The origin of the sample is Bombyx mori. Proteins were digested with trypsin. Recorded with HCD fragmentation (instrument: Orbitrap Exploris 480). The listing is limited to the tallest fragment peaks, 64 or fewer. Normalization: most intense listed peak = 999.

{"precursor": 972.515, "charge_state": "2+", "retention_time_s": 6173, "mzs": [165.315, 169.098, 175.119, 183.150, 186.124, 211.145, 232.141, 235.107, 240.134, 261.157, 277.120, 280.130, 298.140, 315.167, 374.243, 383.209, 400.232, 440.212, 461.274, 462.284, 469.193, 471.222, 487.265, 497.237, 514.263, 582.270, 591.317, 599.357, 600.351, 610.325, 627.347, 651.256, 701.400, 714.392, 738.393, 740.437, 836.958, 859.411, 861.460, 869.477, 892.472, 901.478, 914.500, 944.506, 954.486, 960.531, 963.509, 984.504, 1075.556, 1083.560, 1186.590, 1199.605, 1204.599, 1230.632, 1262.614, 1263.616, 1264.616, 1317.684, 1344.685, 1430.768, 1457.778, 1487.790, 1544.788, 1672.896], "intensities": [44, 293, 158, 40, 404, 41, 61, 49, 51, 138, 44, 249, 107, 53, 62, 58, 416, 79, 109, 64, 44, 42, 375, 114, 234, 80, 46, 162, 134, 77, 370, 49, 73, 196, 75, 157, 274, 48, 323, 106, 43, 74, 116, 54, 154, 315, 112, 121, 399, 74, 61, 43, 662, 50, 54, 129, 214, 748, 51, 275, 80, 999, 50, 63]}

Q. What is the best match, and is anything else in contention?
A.
1. AAEK(cam)GLLEDVFNLSPAGR (prob. 0.90)

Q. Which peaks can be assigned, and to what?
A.
- y1, 175.119
- y2, 232.141
- y4, 400.232
- y5, 487.265
- y6, 600.351
- y7, 714.392
- y8, 861.460
- y9, 960.531
- y10, 1075.556
- y11, 1204.599
- y12, 1317.684
- y13, 1430.768
- y14, 1487.790
- y15, 1672.896
- y15++, 836.958
- y16++, 901.478
- b5, 514.263
- b6, 627.347
- b7, 740.437
- b8, 869.477
- b9, 984.504
- b11, 1230.632
- b12, 1344.685
- b13, 1457.778
- b14, 1544.788
- y4-NH3, 383.209
- y11-H2O, 1186.590
- y16-H2O++, 892.472
- b4-NH3, 440.212
- b5-NH3, 497.237
- b6-NH3, 610.325
- a6, 599.357
- prec-H2O++, 963.509
- internal-PA, 169.098
- internal-EK(cam), 315.167

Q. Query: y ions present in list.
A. y1, y2, y4, y5, y6, y7, y8, y9, y10, y11, y12, y13, y14, y15 and y16.

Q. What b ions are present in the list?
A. b5, b6, b7, b8, b9, b11, b12, b13 and b14.

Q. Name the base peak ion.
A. The peak at m/z 1487.790 comes from y14, that is, the last 14 residues (GLLEDVFNLSPAGR), charge 1+.